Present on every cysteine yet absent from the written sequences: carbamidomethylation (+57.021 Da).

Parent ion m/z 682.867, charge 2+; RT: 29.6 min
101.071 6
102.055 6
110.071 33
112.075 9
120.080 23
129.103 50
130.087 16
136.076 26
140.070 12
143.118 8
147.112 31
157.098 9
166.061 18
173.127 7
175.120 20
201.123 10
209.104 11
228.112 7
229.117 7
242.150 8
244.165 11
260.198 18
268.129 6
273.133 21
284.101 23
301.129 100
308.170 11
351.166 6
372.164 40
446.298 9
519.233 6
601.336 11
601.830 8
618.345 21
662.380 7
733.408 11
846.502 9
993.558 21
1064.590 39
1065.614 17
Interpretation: YHAFLASESVIK [0.99]
Modifications: none; Chemical formula: C64H97N15O18; Share of listed intensity explained: 69%; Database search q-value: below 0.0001; Measured neutral mass: 1363.719 Da; Order taken from the database: S7-E8, S9-V10
Fragment assignments:
101.071 6 unknown
102.055 6 imm E
110.071 33 imm H
112.075 9 unknown
120.080 23 imm F
129.103 50 y1-H2O
130.087 16 y1-NH3
136.076 26 imm Y
140.070 12 unknown
143.118 8 unknown
147.112 31 y1
157.098 9 unknown
166.061 18 unknown
173.127 7 unknown
175.120 20 unknown
201.123 10 unknown
209.104 11 internal HA
228.112 7 unknown
229.117 7 unknown
242.150 8 unknown
244.165 11 unknown
260.198 18 y2
268.129 6 unknown
273.133 21 a2
284.101 23 unknown
301.129 100 b2
308.170 11 unknown
351.166 6 unknown
372.164 40 b3
446.298 9 y4
519.233 6 b4
601.336 11 y11++
601.830 8 unknown
618.345 21 unknown
662.380 7 y6
733.408 11 y7
846.502 9 y8
993.558 21 y9
1064.590 39 y10
1065.614 17 unknown

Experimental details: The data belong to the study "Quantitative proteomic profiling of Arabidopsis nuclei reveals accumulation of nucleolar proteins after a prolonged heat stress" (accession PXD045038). Sample species: Arabidopsis thaliana. Sample conditions: strain: Col-0; material: seedling nuclei; time: 15-day-old seedlings; medium: MS medium with 1% sucrose; extract: nuclear protein extract. The peptides result from digestion with trypsin. MS instrument: Q Exactive Plus.